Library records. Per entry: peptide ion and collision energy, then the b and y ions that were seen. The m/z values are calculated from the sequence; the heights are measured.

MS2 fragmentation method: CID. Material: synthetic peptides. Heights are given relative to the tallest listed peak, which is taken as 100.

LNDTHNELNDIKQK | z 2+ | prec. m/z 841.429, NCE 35
275.171,7(y2+) 343.161,3(b3+) 403.266,13(y3+) 444.209,3(b4+) 469.222,2(b8++) 494.277,1(y8++) 516.350,47(y4+) 551.299,4(y9++)
581.268,13(b5+) 583.757,4(b10++) 619.828,23(y10++) 631.377,10(y5+) 670.352,65(y11++) 695.311,19(b6+) 704.347,7(b12++) 727.865,18(y12++)
745.420,17(y6+) 768.376,58(b13++) 784.887,16(y13++) 824.353,100(b7+) 858.504,17(y7+) 937.437,19(b8+) 987.547,13(y8+) 1051.480,13(b9+)
1101.590,31(y9+) 1166.507,68(b10+) 1238.649,13(y10+) 1279.591,41(b11+) 1339.696,2(y11+) 1407.686,21(b12+) 1454.723,3(y12+)

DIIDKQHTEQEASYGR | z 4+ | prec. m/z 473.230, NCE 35
175.119,9(y1+) 198.106,2(y3++) 229.118,9(b2+) 232.140,8(y2+) 241.622,4(y4++) 277.140,2(y5++) 284.152,1(b7+++) 293.166,1(b5++)
317.835,1(b8+++) 342.202,9(b3+) 357.195,3(b6++) 393.179,3(y10+++) 395.204,14(y3+) 403.535,5(b10+++) 405.691,6(y7++) 425.725,6(b7++)
435.865,100(y11+++) 446.549,34(b11+++) 457.229,18(b4+) 476.248,1(b8++) 478.564,2(y12+++) 482.236,39(y4+) 499.239,11(b13+++) 520.736,2(y9++)
540.770,5(b9++) 553.273,15(y5+) 553.593,15(b14+++) 554.601,14(y14+++) 572.601,5(b15+++) 585.324,3(b5+) 589.265,24(y10++) 592.295,4(y15+++)
604.799,17(b10++) 653.295,3(y11++) 669.320,37(b11++) 682.315,2(y6+) 704.839,15(b12++) 713.383,1(b6+) 717.342,2(y12++) 748.355,5(b13++)
810.374,1(y7+) 831.398,1(y14++) 850.442,1(b7+) 858.397,1(b15++) 951.489,1(b8+) 1040.464,1(y9+)

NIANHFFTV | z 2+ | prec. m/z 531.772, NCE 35
219.134,43(y2+) 228.134,27(b2+) 299.171,5(b3+) 349.174,1(b6++) 366.202,4(y3+) 382.690,1(y6++) 413.214,1(b4+) 418.208,1(y7++)
422.709,2(b7++) 473.233,64(b8++) 474.751,6(y8++) 513.271,18(y4+) 550.273,5(b5+) 650.330,2(y5+) 697.342,8(b6+) 764.373,11(y6+)
835.410,100(y7+) 844.410,84(b7+) 945.458,25(b8+) 948.494,1(y8+)

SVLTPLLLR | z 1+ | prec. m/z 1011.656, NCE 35
288.203,4(y2+) 300.192,2(b3+) 401.239,26(b4+) 401.287,26(y3+) 514.371,3(y4+) 611.376,100(b6+) 611.424,100(y5+) 712.472,24(y6+)
724.460,12(b7+) 825.556,11(y7+) 837.544,12(b8+) 924.624,6(y8+)

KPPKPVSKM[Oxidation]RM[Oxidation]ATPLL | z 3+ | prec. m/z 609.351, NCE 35
226.155,4(b2+) 245.186,2(y2+) 323.208,1(b3+) 324.216,1(b6++) 342.239,21(y3+) 367.732,2(b7++) 431.779,4(b8++) 443.286,4(y4+)
451.303,3(b4+) 505.297,1(b9++) 514.324,5(y5+) 546.799,4(y9++) 583.347,10(b10++) 590.315,6(y10++) 647.424,5(b6+) 656.865,2(b11++)
661.359,2(y6+) 688.375,7(y12++) 692.384,4(b12++) 734.456,40(b7+) 742.907,49(b13++) 752.423,22(y13++) 800.949,82(y14++) 817.460,24(y7+)
847.976,27(b15++) 849.476,100(y15++) 862.551,2(b8+) 964.495,2(y8+) 1009.586,1(b9+) 1092.590,1(y9+) 1179.622,1(y10+) 1375.744,1(y12+)

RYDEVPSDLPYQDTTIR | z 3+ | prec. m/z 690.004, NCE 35
218.103,1(b3++) 245.653,1(y4++) 288.203,2(y2+) 303.166,1(y5++) 320.172,1(b2+) 332.158,1(b5++) 367.196,1(y6++) 380.685,1(b6++)
389.251,7(y3+) 424.201,1(b7++) 435.199,1(b3+) 481.714,12(b8++) 490.298,6(y4+) 497.254,100(y8++) 538.256,40(b9++) 553.796,16(y9++)
564.241,2(b4+) 586.783,15(b10++) 605.325,14(y5+) 611.309,2(y10++) 654.825,1(y11++) 663.310,57(b5+) 668.314,9(b11++) 703.352,45(y12++)
733.384,17(y6+) 752.886,1(y13++) 760.362,1(b6+) 847.394,2(b7+) 874.921,1(y15++) 896.447,12(y7+) 962.421,42(b8+) 993.500,95(y8+)
1075.505,62(b9+) 1106.584,2(y9+) 1172.558,1(b10+) 1221.611,1(y10+) 1308.643,1(y11+) 1335.622,1(b11+) 1405.696,1(y12+)

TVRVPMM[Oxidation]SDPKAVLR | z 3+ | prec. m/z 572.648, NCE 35
175.119,7(y1+) 277.176,1(b5++) 288.203,2(y2+) 293.705,3(y5++) 342.232,100(y6++) 342.697,24(b6++) 357.224,2(b3+) 387.271,5(y3+)
399.745,1(y7++) 416.214,2(b7++) 443.261,1(y8++) 456.293,4(b4+) 458.309,42(y4+) 516.779,2(y9++) 553.346,20(b5+) 565.770,4(b10++)
582.299,1(y10++) 586.404,10(y5+) 629.818,3(b11++) 630.826,8(y11++) 680.360,4(y12++) 683.456,10(y6+) 684.386,7(b6+) 714.871,13(b13++)
758.410,76(y13++) 771.413,4(b14++) 798.483,3(y7+) 807.945,1(y14++) 831.422,2(b7+) 885.515,2(y8+) 918.454,1(b8+) 1032.551,1(y9+)
1033.480,54(b9+)

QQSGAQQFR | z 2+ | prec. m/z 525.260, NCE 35
175.119,32(y1+) 257.124,14(b2+) 289.656,3(y4++) 322.187,80(y2+) 325.174,4(y5++) 344.156,10(b3+) 353.685,13(y6++) 397.201,50(y7++)
450.246,86(y3+) 461.230,8(y8++) 472.215,21(b5+) 578.305,100(y4+) 600.274,7(b6+) 649.342,15(y5+) 706.363,27(y6+) 728.332,7(b7+)
793.395,47(y7+) 875.401,4(b8+) 921.454,1(y8+)

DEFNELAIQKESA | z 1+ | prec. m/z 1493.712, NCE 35
434.225,2(y4+) 506.188,1(b4+) 562.283,11(y5+) 635.231,7(b5+) 675.367,14(y6+) 746.404,18(y7+) 748.315,8(b6+) 819.352,27(b7+)
859.488,13(y8+) 932.436,32(b8+) 988.531,5(y9+) 1060.495,12(b9+) 1102.574,5(y10+) 1188.589,4(b10+) 1249.642,16(y11+) 1317.632,100(b11+)
1378.685,26(y12+) 1404.664,49(b12+)

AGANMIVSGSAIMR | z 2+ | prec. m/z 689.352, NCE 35
200.103,1(b3+) 306.159,5(y2+) 314.146,4(b4+) 361.187,2(y7++) 419.243,5(y3+) 445.186,7(b5+) 467.263,5(y9++) 490.281,5(y4+)
558.270,21(b6+) 577.313,12(y5+) 589.805,14(y11++) 625.323,18(y12++) 634.334,24(y6+) 657.339,100(b7+) 721.366,25(y7+) 744.371,7(b8+)
801.392,6(b9+) 820.435,38(y8+) 888.424,5(b10+) 933.519,17(y9+) 959.461,4(b11+) 1064.559,8(y10+) 1072.546,5(b12+) 1178.602,3(y11+)
1203.586,5(b13+) 1249.639,4(y12+) 1306.661,1(y13+)